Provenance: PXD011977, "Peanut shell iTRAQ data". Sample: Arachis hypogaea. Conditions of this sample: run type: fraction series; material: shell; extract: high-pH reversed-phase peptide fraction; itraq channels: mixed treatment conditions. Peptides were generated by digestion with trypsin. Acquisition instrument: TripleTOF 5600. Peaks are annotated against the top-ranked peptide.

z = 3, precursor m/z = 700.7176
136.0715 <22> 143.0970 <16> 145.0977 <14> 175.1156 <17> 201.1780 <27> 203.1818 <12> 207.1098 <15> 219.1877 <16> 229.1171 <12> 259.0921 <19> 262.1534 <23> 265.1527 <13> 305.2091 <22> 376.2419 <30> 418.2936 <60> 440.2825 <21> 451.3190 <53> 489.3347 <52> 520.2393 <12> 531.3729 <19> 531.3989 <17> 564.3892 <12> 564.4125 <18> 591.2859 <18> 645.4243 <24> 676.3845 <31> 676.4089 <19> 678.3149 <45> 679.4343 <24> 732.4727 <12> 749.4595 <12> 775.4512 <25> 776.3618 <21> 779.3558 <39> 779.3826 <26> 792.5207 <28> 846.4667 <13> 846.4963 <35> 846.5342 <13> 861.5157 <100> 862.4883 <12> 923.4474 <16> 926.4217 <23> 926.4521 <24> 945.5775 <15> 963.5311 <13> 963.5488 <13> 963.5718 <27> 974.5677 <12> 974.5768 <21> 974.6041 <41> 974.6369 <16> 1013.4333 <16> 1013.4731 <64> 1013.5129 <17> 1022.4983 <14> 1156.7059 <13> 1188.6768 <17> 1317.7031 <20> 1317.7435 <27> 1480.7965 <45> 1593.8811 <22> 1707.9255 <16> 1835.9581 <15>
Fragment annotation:
y1 +R: 175.1156
y2 +S: 262.1534
y4 +EE: 520.2393
y6 +SA: 678.3149
y7 +T: 779.3558
y8 +F: 926.4217
y9 +S: 1013.4731
b1 +(itraq8)-L: 418.2936
b2 +L: 531.3729
b3 +N: 645.4243
b6 +SEL: 974.5768
y14-H2O(2+): 776.3618
b8-H2O: 1156.7059
Best candidate: (itraq8)-LLNSELLSFTSAEESR
Certainty: 99%
Other candidates: none
Modified residues: an iTRAQ 8-plex tag on the N-terminus | Elemental formula: C84[13C]7H150N23[15N]O32 | Theoretical neutral mass: 2099.1053 Da | Error: +12.2 ppm | Cleavages seen: 11 of 15 | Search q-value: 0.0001 | From protein: Glucose-6-phosphate 1-dehydrogenase (Ahy_A04g017237, A0A445DAE4) | Location: 87-102